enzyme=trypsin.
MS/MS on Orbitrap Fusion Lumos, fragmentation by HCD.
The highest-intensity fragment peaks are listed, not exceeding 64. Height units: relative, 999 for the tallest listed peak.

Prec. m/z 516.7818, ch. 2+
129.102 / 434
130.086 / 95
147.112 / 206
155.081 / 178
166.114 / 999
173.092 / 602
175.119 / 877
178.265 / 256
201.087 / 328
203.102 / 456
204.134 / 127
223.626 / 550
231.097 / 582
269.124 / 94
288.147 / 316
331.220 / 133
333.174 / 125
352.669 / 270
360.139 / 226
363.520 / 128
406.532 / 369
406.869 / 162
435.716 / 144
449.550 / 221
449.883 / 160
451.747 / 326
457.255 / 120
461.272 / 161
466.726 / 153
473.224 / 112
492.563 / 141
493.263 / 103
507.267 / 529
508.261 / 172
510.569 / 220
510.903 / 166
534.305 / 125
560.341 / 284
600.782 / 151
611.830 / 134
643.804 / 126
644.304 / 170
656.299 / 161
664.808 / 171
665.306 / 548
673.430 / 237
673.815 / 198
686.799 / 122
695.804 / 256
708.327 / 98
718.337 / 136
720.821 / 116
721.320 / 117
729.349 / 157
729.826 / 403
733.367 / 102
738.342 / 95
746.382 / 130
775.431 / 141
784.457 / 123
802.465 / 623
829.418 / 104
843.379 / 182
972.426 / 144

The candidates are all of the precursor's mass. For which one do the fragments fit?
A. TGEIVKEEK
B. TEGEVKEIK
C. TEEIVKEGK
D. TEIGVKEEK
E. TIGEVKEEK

TEEIVKEGK (C).

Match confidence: 99%
Ion assignments: 147.112 is y_1, 204.134 is y_2, 333.174 is y_3, 461.272 is y_4, 560.341 is y_5, 673.430 is y_6, 802.465 is y_7, 231.097 is b_2, 360.139 is b_3, 473.224 is b_4, 829.418 is b_7, 129.102 is y_1-H2O, 130.086 is y_1-NH3, 784.457 is y_7-H2O, 457.255 is y_8-H2O++, 203.102 is a_2, 508.261 is precursor-NH3++